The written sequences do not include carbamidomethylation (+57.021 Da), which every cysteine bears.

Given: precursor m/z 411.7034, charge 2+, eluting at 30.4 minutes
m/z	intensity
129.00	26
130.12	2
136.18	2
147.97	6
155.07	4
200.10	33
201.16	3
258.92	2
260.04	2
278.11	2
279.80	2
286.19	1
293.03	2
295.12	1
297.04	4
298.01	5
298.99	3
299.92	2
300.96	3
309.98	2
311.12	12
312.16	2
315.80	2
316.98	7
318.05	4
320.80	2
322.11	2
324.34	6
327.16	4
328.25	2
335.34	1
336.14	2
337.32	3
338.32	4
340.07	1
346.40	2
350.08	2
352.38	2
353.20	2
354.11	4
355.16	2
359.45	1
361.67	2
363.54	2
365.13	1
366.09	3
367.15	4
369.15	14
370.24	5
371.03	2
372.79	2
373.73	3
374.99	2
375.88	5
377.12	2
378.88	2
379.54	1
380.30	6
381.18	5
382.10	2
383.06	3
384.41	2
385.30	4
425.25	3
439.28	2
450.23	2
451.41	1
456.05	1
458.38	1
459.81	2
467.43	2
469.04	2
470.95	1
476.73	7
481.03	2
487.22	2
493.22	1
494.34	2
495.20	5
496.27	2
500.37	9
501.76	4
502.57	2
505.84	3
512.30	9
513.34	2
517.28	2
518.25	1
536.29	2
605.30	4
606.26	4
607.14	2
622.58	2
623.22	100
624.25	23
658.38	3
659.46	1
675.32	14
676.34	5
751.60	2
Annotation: y1+ +E 147.97 | y2+ +Y 311.12 | y3+ +N 425.25 | y5+ +PT 623.22 | b2+ +AK 200.10 | b5+ +PTN 512.30 | b6+ +Y 675.32 | y5-H2O+ 605.30 | b5-NH3+ 495.20 | b6-NH3+ 658.38 | b5-NH3+ isotope 496.27 | b5+ isotope 513.34 | y5+ isotope 624.25 | b6-NH3+ isotope 659.46 | b6+ isotope 676.34
Top candidate: AKPTNYE - firm
Mods: none; Theoretical neutral mass: 821.3919 Da; Matched intensity: 47%; Bond coverage: 4 of 6; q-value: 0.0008; Cleavage: one end was not made by the enzyme; Order taken from the database: A1-K2, P3-T4

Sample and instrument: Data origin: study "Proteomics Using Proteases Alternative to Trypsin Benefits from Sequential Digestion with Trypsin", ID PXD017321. The sample was obtained from Schizosaccharomyces pombe OY26. Recorded for this sample: strain: oy26; material: whole cell lysate; extract: in-gel digest with AspN. Proteolysis: Asp-N. Run on LTQ Orbitrap Elite, fragmented with CID. Low-resolution MS/MS; allow 0.5 m/z on fragment masses.